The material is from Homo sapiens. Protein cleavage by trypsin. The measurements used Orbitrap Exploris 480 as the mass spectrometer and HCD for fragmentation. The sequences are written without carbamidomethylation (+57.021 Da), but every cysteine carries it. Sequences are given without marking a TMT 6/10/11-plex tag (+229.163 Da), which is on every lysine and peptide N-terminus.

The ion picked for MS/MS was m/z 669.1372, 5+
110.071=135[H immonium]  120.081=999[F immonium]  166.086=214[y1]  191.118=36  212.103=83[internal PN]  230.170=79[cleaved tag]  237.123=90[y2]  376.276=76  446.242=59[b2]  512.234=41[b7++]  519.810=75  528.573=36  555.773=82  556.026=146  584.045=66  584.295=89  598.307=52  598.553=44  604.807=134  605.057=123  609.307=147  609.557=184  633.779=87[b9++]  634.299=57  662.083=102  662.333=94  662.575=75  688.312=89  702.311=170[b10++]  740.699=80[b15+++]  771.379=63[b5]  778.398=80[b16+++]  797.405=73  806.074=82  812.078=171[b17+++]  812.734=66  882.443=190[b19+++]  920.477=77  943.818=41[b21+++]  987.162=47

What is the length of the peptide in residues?
25 residues long.

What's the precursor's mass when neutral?
3340.650 Da, i.e. (m/z − 1.00728) × 5.

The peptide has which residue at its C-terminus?
Phenylalanine, symbol F.

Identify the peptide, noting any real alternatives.
TDTSHHDQDHPTFNKITPNLAEFAF
P(correct): 0.99